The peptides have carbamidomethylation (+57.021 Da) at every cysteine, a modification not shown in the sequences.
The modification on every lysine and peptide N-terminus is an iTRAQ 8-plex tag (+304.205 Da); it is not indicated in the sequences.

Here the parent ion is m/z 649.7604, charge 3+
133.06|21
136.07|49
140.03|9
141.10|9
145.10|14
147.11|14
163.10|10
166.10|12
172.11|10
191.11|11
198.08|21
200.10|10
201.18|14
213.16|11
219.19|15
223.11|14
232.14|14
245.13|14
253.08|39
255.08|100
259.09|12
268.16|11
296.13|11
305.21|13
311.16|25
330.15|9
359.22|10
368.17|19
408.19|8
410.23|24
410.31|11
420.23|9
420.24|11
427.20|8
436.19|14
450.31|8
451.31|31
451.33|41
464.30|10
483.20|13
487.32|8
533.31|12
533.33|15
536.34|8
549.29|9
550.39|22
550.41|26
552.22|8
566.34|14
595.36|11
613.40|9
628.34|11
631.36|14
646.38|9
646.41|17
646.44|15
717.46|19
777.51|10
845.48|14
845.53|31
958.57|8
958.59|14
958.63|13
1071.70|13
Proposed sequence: DLLAQLLVNLVK
ID confidence: probable, 90%
PTMs: only the fixed ones
Monoisotopic mass: 1946.2390 Da
Mass error: +10.5 ppm
Share of listed intensity explained: 10%
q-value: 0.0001
Measured neutral mass: 1946.259 Da
Order taken from the database: A4-L6, L7-V8, N9-L10, V11-K12
Peak annotations:
* 420.24 = b1
* 533.33 = b2
* 550.39 = y2
* 646.41 = b3
* 646.44 = y3-NH3
* 777.51 = y4
* 958.59 = b6

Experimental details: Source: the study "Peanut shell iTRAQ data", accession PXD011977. Organism: Arachis hypogaea. Recorded for this sample: run type: fraction series; material: shell; extract: high-pH reversed-phase peptide fraction; itraq channels: mixed treatment conditions. Cleaved with trypsin. The mass spectrometer used for acquisition was TripleTOF 5600.